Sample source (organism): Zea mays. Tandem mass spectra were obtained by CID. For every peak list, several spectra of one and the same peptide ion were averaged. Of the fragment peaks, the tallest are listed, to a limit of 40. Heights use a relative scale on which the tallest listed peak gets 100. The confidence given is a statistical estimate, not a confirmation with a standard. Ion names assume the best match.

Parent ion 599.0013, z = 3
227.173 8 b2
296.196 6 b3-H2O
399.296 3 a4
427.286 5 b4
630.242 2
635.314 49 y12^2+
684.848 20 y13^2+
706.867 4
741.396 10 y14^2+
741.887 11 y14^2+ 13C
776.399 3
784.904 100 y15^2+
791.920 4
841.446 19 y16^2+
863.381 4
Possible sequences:
* ILSLVPERPMSVGGSPR	very likely
Modifications: none
Elemental formula: C78H135N23O23S
Calculated monoisotopic mass: 1793.9822 Da
Share of listed intensity explained: 93%
Order not fixed by the main ion series: P6-R17